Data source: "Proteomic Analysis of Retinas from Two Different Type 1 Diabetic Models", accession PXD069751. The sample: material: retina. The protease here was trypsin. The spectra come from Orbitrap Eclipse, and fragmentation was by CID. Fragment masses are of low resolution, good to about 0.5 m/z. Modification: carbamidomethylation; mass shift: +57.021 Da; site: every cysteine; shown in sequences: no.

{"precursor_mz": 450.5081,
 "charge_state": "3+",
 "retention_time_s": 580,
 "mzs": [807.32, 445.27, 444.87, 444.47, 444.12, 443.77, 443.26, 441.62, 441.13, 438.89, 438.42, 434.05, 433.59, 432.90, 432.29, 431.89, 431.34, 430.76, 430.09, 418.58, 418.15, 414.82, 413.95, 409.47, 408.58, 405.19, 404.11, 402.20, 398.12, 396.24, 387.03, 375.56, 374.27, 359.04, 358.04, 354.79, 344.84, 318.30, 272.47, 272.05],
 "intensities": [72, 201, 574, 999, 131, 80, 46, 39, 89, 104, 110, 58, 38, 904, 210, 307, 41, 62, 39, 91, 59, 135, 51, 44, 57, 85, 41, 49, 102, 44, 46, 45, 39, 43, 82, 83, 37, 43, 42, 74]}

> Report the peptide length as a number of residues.
The peptide has 11 residues.

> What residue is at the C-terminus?
Lysine, K.

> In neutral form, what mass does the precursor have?
Mass (neutral) 1348.502 Da, computed as (m/z − 1.00728) × 3.

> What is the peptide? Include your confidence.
{"HNMCGDTEEEK": 0.99}

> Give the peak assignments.
318.30 = y5++, 358.04 = b6++, 404.11 = y7++, 405.19 = y3, 408.58 = b7++, 444.47 = precursor-H2O+++, 807.32 = y7

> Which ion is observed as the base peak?
The peak at m/z 444.47 is precursor-H2O+++: the whole peptide after loss of water.